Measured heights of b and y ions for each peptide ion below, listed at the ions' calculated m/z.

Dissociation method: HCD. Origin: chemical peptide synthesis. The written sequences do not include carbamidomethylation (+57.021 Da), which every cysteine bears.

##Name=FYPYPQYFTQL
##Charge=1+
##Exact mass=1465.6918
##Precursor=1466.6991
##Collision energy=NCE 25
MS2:
(896.45,100) (y7)
(1156.57,100) (y9)
(796.37,25) (b6)
(1106.50,21) (b8)
(959.43,18) (b7)
(1207.55,11) (b9)
(1335.60,10) (b10)
(671.34,5) (y5)
(1059.51,3) (y8)

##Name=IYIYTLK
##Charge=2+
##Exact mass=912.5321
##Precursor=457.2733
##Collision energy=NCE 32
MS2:
(637.39,100) (y5)
(277.15,74) (b2)
(800.46,64) (y6)
(524.31,57) (y4)
(361.24,56) (y3)
(260.20,36) (y2)
(147.11,25) (y1)
(390.24,2) (b3)
(654.35,2) (b5)

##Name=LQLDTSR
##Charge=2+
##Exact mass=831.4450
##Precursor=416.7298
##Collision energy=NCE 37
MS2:
(363.20,100) (y3)
(591.31,90) (y5)
(478.23,44) (y4)
(175.12,32) (y1)
(242.15,23) (b2)
(719.37,19) (y6)
(262.15,13) (y2)

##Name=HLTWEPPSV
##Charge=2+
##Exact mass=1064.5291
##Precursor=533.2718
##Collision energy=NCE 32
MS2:
(667.32,100) (b5)
(399.22,87) (y4)
(251.15,44) (b2)
(302.17,39) (y3)
(118.09,27) (y1)
(538.28,17) (b4)
(352.20,12) (b3)
(764.37,9) (b6)
(205.12,6) (y2)
(269.64,4) (b4^2)
(382.69,2) (b6^2)